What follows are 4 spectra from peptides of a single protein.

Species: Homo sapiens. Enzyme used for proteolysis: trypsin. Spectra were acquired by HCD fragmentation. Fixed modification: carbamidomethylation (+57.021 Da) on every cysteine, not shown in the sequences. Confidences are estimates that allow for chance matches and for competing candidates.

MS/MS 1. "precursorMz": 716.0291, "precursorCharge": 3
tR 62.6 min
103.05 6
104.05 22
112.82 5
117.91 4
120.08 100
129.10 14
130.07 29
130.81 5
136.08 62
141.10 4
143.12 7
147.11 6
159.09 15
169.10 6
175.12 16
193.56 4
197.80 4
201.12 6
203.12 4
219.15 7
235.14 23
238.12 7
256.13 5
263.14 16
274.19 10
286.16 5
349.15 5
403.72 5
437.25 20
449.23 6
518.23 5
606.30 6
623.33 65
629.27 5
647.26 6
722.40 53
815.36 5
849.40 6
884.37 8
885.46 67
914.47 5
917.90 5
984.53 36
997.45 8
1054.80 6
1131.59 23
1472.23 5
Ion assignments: 175.12 (y1 +R), 274.19 (y2 +V), 437.25 (y3 +Y), 623.33 (y4 +W), 722.40 (y5 +V), 885.46 (y6 +Y), 984.53 (y7 +V), 1131.59 (y8 +F), 518.23 (b5), 815.36 (b8 +EPA), 606.30 (y4-17), 884.37 (b9-18), 997.45 (b10-18), 141.10 (PA-28 internal), 169.10 (PA internal), 201.12 (SL internal), 235.14 (VY-28 internal), 238.12 (PAS-18 internal), 256.13 (PAS internal), 263.14 (VY internal), 104.05 (imm. M), 120.08 (imm. F), 136.08 (imm. Y), 159.09 (imm. W)
Best hit: MGESLEPASLFVYVWYVR
Reliability: very high
Alternatives: none

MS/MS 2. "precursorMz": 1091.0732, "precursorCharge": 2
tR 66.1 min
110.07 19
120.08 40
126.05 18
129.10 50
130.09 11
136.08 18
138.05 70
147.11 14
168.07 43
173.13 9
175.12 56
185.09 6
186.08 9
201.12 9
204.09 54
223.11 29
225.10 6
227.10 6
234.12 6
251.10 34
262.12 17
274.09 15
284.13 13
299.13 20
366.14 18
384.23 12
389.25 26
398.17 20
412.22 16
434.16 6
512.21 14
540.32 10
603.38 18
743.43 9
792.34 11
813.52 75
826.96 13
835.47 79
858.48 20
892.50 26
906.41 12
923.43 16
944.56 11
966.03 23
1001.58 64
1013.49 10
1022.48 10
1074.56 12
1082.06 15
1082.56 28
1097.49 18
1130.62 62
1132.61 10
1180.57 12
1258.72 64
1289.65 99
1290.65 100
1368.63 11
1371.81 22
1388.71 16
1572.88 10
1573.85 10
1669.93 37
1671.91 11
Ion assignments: 175.12 (y1 +R), 389.25 (y3 +TI), 603.38 (y5 +TL), 813.52 (y7 +PI), 944.56 (y8 +M), 1001.58 (y9 +G), 1130.62 (y10 +E), 1258.72 (y11 +K), 1371.81 (y12 +I), 743.43 (y13^2 +N), 1572.88 (y14 +S), 1669.93 (y15 +P), 835.47 (y15^2), 892.50 (y16^2 +N), 966.03 (y17^2 +F), 251.10 (b2 +SY), 398.17 (b3 +F), 512.21 (b4 +N), 923.43 (b8), 1180.57 (b10 +KE), 1368.63 (b12 +GM), 826.96 (y15-17^2), 792.34 (b7-18), 906.41 (b8-17), 223.11 (a2), 1082.06 (parent-18^2), 1082.56 (parent-17^2), 185.09 (PS internal), 234.12 (FN-28 internal), 262.12 (FN internal), 299.13 (NPS internal), 412.22 (PSNI internal), 120.08 (imm. F), 136.08 (imm. Y)
Best hit: SYFNPSNIKEGMPITLTIR
Reliability: very high
Alternatives: none

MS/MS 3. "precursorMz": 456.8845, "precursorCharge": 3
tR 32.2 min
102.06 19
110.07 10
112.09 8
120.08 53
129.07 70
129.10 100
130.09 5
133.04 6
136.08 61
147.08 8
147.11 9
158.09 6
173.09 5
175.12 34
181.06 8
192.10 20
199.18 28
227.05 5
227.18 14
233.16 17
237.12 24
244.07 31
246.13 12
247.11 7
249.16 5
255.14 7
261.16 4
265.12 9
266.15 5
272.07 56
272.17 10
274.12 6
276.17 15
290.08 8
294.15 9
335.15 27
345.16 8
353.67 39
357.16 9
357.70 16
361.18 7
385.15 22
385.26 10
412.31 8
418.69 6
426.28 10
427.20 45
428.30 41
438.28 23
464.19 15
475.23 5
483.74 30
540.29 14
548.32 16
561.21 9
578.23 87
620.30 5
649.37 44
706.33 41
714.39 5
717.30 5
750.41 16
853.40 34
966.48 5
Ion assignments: 175.12 (y1 +R), 335.15 (y2 +C), 464.19 (y3 +E), 578.23 (y4 +N), 706.33 (y5 +K), 353.67 (y5^2), 853.40 (y6 +F), 427.20 (y6^2), 966.48 (y7 +L), 483.74 (y7^2), 540.29 (y8^2 +L), 620.30 (y9^2 +C), 290.08 (b2 +EC), 158.09 (y1-17), 561.21 (y4-17), 345.16 (y5-17^2), 418.69 (y6-17^2), 475.23 (y7-17^2), 272.07 (b2-18), 385.15 (b3-18), 102.06 (a1), 199.18 (LL-28 internal), 227.18 (LL internal), 233.16 (LF-28 internal), 246.13 (CL-28 internal), 261.16 (LF internal), 274.12 (CL internal), 276.17 (FK internal), 112.09 (imm. R-17), 120.08 (imm. F), 133.04 (imm. C(cam))
Best hit: ECLLFKNECR
Reliability: very high
Alternatives: none

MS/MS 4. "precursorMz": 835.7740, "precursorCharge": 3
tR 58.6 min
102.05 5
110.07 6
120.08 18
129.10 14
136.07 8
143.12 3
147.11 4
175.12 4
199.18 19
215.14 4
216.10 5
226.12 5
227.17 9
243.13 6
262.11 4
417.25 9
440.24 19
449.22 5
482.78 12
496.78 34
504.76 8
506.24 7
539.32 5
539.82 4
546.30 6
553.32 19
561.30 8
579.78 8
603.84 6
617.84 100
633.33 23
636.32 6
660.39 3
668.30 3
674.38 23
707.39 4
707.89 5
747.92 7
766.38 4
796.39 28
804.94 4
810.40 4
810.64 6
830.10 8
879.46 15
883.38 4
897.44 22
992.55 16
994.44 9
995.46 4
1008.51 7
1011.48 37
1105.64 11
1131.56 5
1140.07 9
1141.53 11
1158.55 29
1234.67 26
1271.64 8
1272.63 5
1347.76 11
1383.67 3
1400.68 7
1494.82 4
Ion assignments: 147.11 (y1 +K), 417.25 (y3 +NR), 546.30 (y4 +E), 633.33 (y5 +S), 796.39 (y6 +Y), 897.44 (y7 +T), 449.22 (y7^2), 1011.48 (y8 +N), 506.24 (y8^2), 1158.55 (y9 +F), 579.78 (y9^2), 1271.64 (y10 +I), 636.32 (y10^2), 1400.68 (y11 +E), 1140.07 (y18^2), 227.17 (b2 +II), 879.46 (b7), 440.24 (b7^2), 992.55 (b8 +I), 496.78 (b8^2), 1105.64 (b9 +I), 553.32 (b9^2), 1234.67 (b10 +E), 617.84 (b10^2), 1347.76 (b11 +I), 674.38 (b11^2), 1494.82 (b12 +F), 747.92 (b12^2), 804.94 (b13^2 +N), 1141.53 (y9-17), 1131.56 (y18-17^2), 199.18 (a2), 830.10 (parent-17^3), 215.14 (IT internal), 216.10 (NT internal), 243.13 (EI internal), 102.05 (imm. E), 110.07 (imm. H), 120.08 (imm. F), 136.07 (imm. Y)
Best hit: IITHREEIIEIFNTYSENRK
Reliability: very high
Alternatives: none

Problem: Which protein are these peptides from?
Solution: 1-phosphatidylinositol 4,5-bisphosphate phosphodiesterase zeta-1 (PLCZ1, Q86YW0).

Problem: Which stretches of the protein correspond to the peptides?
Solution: IITHREEIIEIFNTYSENRK (66-85), ECLLFKNECR (142-151), SYFNPSNIKEGMPITLTIR (469-487), MGESLEPASLFVYVWYVR (591-608).

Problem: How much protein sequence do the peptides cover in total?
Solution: The covered part amounts to 67 of 608 residues (11%).